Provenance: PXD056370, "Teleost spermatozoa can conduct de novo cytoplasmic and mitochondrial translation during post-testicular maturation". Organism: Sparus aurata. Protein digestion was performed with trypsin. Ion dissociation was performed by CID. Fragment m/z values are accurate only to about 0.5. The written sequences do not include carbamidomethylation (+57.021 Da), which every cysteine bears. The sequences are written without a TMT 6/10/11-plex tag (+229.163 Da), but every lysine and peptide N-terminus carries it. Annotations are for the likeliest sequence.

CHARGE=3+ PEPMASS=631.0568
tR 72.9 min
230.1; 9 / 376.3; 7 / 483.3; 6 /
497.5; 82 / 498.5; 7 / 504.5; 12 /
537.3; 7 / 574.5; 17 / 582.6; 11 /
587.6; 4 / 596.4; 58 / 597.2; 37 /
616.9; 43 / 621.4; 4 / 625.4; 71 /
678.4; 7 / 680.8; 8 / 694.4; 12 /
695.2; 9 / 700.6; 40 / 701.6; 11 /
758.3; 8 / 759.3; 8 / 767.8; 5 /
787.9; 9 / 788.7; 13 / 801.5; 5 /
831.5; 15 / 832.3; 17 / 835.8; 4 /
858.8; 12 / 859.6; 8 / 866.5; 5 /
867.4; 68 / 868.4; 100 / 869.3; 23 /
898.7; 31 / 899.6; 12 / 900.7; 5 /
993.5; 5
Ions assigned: y1 at 376.3, y2 at 504.5, y4 at 700.6, y5 at 801.5, y6 at 898.7, y8^2+ at 678.4, y10^2+ at 787.9, b3 at 537.3, b5 at 993.5, b5^2+ at 497.5, b7^2+ at 596.4, b9^2+ at 694.4, b10^2+ at 758.3, b7-18^2+ at 587.6, parent-18^3+ at 625.4, y4 isotope at 701.6, y6 isotope at 899.6
Peptide: SGYVKPTPVQK
Chance of being right: 99%
Competing matches: none in contention
Modifications: only the fixed ones
Theoretical neutral mass: 1890.1547 Da
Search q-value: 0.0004
Precursor neutral mass: 1890.149 Da
Order not shown by the fragments: G2-Y3, V4-K5, P8-V9